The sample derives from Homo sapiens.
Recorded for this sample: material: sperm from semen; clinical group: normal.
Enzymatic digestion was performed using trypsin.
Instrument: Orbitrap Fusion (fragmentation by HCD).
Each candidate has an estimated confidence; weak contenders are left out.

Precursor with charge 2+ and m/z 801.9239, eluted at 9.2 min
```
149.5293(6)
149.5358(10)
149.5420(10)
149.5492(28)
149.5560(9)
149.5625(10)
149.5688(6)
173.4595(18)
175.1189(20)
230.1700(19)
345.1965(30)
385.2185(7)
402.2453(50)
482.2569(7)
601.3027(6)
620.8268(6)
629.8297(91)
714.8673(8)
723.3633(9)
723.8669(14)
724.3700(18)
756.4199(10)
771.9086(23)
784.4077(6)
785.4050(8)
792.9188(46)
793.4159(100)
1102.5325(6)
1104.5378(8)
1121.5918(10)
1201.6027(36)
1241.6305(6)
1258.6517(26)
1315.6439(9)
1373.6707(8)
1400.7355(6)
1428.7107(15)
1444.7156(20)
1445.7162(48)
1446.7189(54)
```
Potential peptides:
- [+229.1629]-DHSC[+57.0215]K[+229.1629]DNIR, probability 0.99
Formula: C60[13C]8H113N19[15N]2O21S
Theoretical neutral mass: 1601.8350 Da
Share of listed intensity explained: 58%
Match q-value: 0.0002
Protein: EF-hand domain-containing protein 1 (EFHC1, Q5JVL4)
Location: 572-580
Species: Homo sapiens
Peak identities: 175.1189: y1, 230.1700: intact tag, 345.1965: b1, 385.2185: y3-17, 402.2453: y3, 482.2569: b2, 601.3027: b6^2+, 620.8268: y8-18^2+, 629.8297: y8^2+, 714.8673: b8^2+, 792.9188: precursor-18^2+, 793.4159: precursor-17^2+, 1121.5918: y7, 1201.6027: b6, 1241.6305: y8-17, 1258.6517: y8, 1315.6439: b7